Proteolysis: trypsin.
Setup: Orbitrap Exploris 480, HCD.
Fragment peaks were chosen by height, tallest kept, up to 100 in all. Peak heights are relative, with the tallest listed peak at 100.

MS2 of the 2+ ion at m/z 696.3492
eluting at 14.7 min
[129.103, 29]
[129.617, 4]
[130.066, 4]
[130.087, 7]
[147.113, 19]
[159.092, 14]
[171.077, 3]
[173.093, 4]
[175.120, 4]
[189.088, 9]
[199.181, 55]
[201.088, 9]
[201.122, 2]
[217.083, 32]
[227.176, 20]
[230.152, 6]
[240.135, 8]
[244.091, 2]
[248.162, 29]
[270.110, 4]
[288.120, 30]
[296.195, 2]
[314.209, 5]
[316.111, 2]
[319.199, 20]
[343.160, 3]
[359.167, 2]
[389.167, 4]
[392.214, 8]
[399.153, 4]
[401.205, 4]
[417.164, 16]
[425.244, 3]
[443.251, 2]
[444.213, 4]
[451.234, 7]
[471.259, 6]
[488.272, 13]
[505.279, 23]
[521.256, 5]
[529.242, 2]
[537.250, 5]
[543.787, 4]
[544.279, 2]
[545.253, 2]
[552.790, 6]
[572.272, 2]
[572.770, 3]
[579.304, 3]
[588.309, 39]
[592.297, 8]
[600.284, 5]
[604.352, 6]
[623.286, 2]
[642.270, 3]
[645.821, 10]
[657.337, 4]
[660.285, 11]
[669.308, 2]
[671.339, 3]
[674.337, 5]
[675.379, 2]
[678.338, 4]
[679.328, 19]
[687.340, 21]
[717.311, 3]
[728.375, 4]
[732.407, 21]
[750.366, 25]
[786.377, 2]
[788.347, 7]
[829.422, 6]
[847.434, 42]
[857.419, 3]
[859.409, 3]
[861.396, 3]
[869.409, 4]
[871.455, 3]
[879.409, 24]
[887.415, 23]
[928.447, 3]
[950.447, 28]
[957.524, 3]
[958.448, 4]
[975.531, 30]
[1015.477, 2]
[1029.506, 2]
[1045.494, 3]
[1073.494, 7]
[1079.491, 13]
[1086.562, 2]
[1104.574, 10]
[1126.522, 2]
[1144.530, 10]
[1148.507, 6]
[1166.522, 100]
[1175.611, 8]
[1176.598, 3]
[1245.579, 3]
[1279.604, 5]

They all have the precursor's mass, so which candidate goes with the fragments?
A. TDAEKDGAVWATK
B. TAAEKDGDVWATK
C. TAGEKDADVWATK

A. Compare the matched b and y ions: 29 for A, 16 for B and 16 for C.

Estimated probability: 99%
What each peak is: 129.103 y1-H2O | 130.087 y1-NH3 | 147.113 y1 | 159.092 immonium W | 173.093 int AT | 189.088 a2 | 201.088 int AE | 217.083 b2 | 230.152 y2-H2O | 244.091 int DGA | 248.162 y2 | 270.110 b3-H2O | 288.120 b3 | 319.199 y3 | 343.160 int DGAV | 389.167 a4 | 399.153 b4-H2O | 417.164 b4 | 444.213 b9(2+) | 488.272 y9(2+) | 505.279 y4 | 537.250 b10(2+) | 543.787 y10-H2O(2+) | 544.279 y10-NH3(2+) | 545.253 b5 | 552.790 y10(2+) | 572.770 b11(2+) | 579.304 y11-H2O(2+) | 588.309 y11(2+) | 604.352 y5 | 642.270 b6-H2O | 645.821 y12(2+) | 660.285 b6 | 675.379 y6 | 687.340 p-H2O(2+) | 717.311 b7 | 732.407 y7 | 788.347 b8 | 829.422 y8-H2O | 847.434 y8 | 869.409 b9-H2O | 887.415 b9 | 957.524 y9-H2O | 975.531 y9 | 1045.494 a10 | 1073.494 b10 | 1086.562 y10-H2O | 1104.574 y10 | 1126.522 b11-H2O | 1144.530 b11 | 1175.611 y11 | 1245.579 b12